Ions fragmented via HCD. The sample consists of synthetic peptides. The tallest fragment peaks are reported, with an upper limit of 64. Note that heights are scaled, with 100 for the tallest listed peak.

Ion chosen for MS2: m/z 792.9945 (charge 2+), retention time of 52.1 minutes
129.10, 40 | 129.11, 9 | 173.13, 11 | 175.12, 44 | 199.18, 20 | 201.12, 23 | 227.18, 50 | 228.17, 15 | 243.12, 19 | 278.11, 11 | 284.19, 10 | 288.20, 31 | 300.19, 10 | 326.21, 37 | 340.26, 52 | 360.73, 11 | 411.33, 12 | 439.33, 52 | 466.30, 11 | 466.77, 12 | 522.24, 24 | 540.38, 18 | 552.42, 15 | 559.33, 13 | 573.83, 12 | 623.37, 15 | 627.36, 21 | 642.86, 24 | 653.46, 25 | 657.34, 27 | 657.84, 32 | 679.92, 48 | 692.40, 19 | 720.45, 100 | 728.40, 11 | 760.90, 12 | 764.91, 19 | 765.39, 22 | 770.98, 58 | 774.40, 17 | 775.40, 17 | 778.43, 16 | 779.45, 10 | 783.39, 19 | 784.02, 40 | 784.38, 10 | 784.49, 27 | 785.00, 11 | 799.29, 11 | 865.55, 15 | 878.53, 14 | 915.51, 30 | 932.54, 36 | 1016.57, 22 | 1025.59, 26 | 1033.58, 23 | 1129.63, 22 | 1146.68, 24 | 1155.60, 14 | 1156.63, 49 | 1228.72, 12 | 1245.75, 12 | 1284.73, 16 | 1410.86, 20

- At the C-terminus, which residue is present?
  Arginine, symbol R.

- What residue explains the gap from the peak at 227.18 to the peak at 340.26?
  Taking the difference yields 113.08, in agreement with leucine or isoleucine (L/I), residue mass 113.08.

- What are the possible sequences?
  LIIVLTPDYILRR
Conf.: confident

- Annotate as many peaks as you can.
  175.12 is y1, 720.45 is y5, 932.54 is y7, 466.77 is y7^2+, 1033.58 is y8, 1146.68 is y9, 573.83 is y9^2+, 1245.75 is y10, 623.37 is y10^2+, 679.92 is y11^2+, 227.18 is b2, 340.26 is b3, 439.33 is b4, 552.42 is b5, 653.46 is b6, 865.55 is b8, 1410.86 is b12, 915.51 is y7-NH3, 1016.57 is y8-NH3, 1129.63 is y9-NH3, 1228.72 is y10-NH3, 199.18 is a2, 411.33 is a4, 784.49 is precursor-NH3^2+, 129.11 is immonium R

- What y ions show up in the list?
  y1, y5, y7, y8, y9, y10 and y11.

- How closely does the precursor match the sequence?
  Calc. m/z 792.9954, error -1.2 ppm.

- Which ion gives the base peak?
  m/z 720.45 represents y5, namely the last 5 residues (YILRR), charge 1+.